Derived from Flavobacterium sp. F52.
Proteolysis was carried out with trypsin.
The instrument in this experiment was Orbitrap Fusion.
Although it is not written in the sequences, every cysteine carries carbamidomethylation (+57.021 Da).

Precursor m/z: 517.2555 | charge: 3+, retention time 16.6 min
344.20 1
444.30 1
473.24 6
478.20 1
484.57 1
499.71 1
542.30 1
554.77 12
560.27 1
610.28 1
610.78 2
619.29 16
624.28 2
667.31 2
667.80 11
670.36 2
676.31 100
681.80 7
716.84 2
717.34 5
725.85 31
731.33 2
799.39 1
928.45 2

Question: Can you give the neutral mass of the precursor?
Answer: 1548.745 Da, the result of (m/z minus 1.00728) times 3.

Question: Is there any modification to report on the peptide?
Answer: None to report.

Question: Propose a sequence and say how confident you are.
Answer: VVNEYEEQDLRR
ID confidence: 0.99

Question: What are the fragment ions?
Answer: 344.20 (y5²⁺) | 444.30 (y3) | 473.24 (y7²⁺) | 542.30 (y4-NH3) | 554.77 (y8²⁺) | 610.28 (y9-H2O²⁺) | 610.78 (y9-NH3²⁺) | 619.29 (y9²⁺) | 667.31 (y10-H2O²⁺) | 667.80 (y10-NH3²⁺) | 670.36 (y5-NH3) | 676.31 (y10²⁺) | 716.84 (y11-H2O²⁺) | 717.34 (y11-NH3²⁺) | 725.85 (y11²⁺) | 799.39 (y6-NH3) | 928.45 (y7-NH3)

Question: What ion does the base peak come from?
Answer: m/z 676.31, ion y10²⁺, the last 10 residues (NEYEEQDLRR), charge 2+.

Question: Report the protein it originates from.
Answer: Ribosomal RNA small subunit methyltransferase H (rsmH, A0ABY0M789, Flavobacterium anhuiense), residues 133 to 144.

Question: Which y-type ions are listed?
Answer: y3, y5, y7, y8, y9, y10 and y11.

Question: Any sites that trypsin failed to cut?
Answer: The chain stayed uncut after R11, which makes 1.